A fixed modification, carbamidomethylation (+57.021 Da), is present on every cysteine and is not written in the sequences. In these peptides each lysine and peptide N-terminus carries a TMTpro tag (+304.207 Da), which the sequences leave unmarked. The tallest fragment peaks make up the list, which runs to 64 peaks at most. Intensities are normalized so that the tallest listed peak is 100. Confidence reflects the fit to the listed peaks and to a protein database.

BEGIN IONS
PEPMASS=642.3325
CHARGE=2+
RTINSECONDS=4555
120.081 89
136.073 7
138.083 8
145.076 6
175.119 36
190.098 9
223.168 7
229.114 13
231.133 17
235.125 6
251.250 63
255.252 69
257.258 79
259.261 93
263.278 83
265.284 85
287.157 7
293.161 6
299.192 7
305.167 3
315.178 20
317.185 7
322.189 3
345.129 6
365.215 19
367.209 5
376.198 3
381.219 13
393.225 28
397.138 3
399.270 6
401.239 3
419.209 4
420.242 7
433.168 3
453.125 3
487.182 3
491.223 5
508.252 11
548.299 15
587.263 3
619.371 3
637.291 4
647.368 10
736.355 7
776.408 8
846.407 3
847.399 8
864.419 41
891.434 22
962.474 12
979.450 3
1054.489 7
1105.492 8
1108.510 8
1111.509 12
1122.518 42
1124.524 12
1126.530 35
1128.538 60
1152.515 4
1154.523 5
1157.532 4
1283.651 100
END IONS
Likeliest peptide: DQVEDAFR
Probability: 0.99
Other contenders: none found
Chemical formula: C49[13C]7H87N13[15N]2O19
Error: +2.0 ppm
Share of listed intensity explained: 32%
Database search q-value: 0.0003
Observed mass: 1282.650 Da
Residues whose order the peaks leave open: none
Peak assignments: p = 1283.651 | imm. F = 120.081 | y7 = 864.419 | y1 = 175.119 | y3 = 393.225 | b5 = 891.434 | b2 = 548.299 | b6 = 962.474 | y4 = 508.252 | b3 = 647.368 | y7-NH3 = 847.399 | b4 = 776.408 | y6 = 736.355 | b1 = 420.242 | y4-NH3 = 491.223 | y5 = 637.291 | y3-NH3 = 376.198 | a3 = 619.371 | y7-H2O = 846.407 | y2 = 322.189

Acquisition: organism=Cricetulus griseus. Peptides were produced with trypsin as the protease. What were the spectra measured on? timsTOF Pro.